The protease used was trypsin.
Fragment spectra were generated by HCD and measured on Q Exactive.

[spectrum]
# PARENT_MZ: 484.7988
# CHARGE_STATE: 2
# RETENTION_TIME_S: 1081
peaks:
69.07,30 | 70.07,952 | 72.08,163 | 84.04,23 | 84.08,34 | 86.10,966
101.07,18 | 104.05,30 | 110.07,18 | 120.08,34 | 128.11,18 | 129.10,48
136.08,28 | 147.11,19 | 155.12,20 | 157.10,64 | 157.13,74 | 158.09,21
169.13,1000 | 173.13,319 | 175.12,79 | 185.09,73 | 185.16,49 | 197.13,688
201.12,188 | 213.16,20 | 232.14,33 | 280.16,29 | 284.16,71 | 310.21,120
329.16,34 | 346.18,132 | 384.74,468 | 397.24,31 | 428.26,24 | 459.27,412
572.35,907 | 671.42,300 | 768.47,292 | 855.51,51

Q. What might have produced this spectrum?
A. ISPVIINGR
Reliability: 0.99

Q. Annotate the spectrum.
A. 175.12 is y1, 232.14 is y2, 346.18 is y3, 459.27 is y4, 572.35 is y5, 671.42 is y6, 768.47 is y7, 384.74 is y7 2+, 855.51 is y8, 428.26 is y8 2+, 201.12 is b2, 397.24 is b4, 158.09 is y1-NH3, 329.16 is y3-NH3, 280.16 is b3-H2O, 173.13 is a2, 157.10 is int SP-CO, 169.13 is int PV-CO, 185.09 is int SP, 185.16 is int VI-CO, 197.13 is int PV, 213.16 is int VI, 284.16 is int SPV, 310.21 is int PVI, 70.07 is immonium P, 72.08 is immonium V, 86.10 is immonium L/I

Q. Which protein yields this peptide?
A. Copper amine oxidase-like domain-containing protein (Cthe_2383, A3DI06, Acetivibrio thermocellus), residues 61 to 69.